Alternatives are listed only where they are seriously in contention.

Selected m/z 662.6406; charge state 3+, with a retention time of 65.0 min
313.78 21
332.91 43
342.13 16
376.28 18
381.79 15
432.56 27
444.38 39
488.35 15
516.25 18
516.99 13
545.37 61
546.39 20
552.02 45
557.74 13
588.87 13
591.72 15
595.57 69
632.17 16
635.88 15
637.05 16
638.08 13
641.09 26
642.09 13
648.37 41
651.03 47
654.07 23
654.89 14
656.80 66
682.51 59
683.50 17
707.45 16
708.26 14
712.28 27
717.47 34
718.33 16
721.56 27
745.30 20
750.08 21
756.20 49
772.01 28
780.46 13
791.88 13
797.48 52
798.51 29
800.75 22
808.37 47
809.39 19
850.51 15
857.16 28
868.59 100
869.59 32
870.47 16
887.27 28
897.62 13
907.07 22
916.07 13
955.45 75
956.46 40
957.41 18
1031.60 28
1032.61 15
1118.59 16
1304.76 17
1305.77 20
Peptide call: (tmt)-EEC(cam)C(cam)FYADHTGLVR [about even]; alternatively (tmt)-EEC(cam)C(cam)FYADHTGIVR [about even]
The sequence fits with Ile and with Leu.
Fragment assignments, assuming the first:
313.78 21 unknown
332.91 43 unknown
342.13 16 unknown
376.28 18 unknown
381.79 15 unknown
432.56 27 unknown
444.38 39 y4
488.35 15 b2
516.25 18 y9++
516.99 13 unknown
545.37 61 y5
546.39 20 y5 13C
552.02 45 unknown
557.74 13 unknown
588.87 13 unknown
591.72 15 unknown
595.57 69 b7++
632.17 16 unknown
635.88 15 unknown
637.05 16 unknown
638.08 13 unknown
641.09 26 unknown
642.09 13 unknown
648.37 41 b3
651.03 47 unknown
654.07 23 unknown
654.89 14 unknown
656.80 66 precursor-H2O+++
682.51 59 y6
683.50 17 y6 13C
707.45 16 unknown
708.26 14 unknown
712.28 27 unknown
717.47 34 unknown
718.33 16 unknown
721.56 27 b9++
745.30 20 unknown
750.08 21 y12++
756.20 49 unknown
772.01 28 b10++
780.46 13 y7-NH3 or a4
791.88 13 unknown
797.48 52 y7
798.51 29 y7 13C
800.75 22 unknown
808.37 47 b4
809.39 19 b4 13C
850.51 15 y8-H2O
857.16 28 b12++
868.59 100 y8
869.59 32 y8 13C
870.47 16 unknown
887.27 28 unknown
897.62 13 b13-H2O++
907.07 22 unknown
916.07 13 unknown
955.45 75 b5
956.46 40 b5 13C
957.41 18 unknown
1031.60 28 y9
1032.61 15 y9 13C
1118.59 16 b6
1304.76 17 unknown
1305.77 20 unknown

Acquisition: The sample material stems from Mus musculus. The sample: strain: RAW 264.7; material: macrophage cells; extract: streptavidin enrichment of probe-crosslinked proteins. The peptides result from digestion with trypsin. Frag. method: CID. Fragment masses are of low resolution, good to about 0.5 m/z.